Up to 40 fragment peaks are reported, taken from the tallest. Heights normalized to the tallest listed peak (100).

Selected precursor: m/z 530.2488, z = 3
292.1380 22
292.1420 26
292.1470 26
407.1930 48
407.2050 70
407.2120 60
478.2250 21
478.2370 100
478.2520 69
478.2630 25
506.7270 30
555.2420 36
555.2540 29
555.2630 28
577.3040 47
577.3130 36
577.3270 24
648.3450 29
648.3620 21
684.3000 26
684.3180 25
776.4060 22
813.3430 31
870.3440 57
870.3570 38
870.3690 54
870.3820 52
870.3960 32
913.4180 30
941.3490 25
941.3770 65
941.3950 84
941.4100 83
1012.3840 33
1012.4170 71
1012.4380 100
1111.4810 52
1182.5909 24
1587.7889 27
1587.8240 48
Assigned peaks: 407.2050 is y4, 478.2370 is y5 +A, 577.3130 is y6 +V, 648.3450 is y7 +A, 776.4060 is y9 +GA, 555.2540 is b5, 684.3000 is b6 +E, 813.3430 is b7 +E, 870.3570 is b8 +G, 941.3950 is b9 +A, 1012.4380 is b10 +A, 506.7270 is b10²⁺, 1111.4810 is b11 +V, 292.1420 is y3-H2O
Possible identities:
1. ARPDDEEGAAVAPGHP: secure
Molecular formula: C66H101N21O25 | Monoisotopic mass: 1587.7277 Da | Error: -2.0 ppm | Explained intensity: 39% | Cleavages seen: 8 of 15 | Protein match: Choline/ethanolamine transporter FLVCR1 (FLVCR1, Q9Y5Y0) | Protein positions: 2-17 | Taxon: Homo sapiens

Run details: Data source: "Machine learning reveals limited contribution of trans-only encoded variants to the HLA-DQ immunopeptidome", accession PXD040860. Sampled organism(s): Homo sapiens. Sample conditions: run type: fraction series; strain: IHW09043; material: HLA-homozygous B lymphoblastoid cells; medium: RPMI with 15% fetal bovine serum and sodium pyruvate; extract: HLA-DQ-bound peptides (SPVL3 antibody affinity eluate); fraction: RP-HPLC fraction 16. Digestion enzyme: none used. The data come from TripleTOF 5600.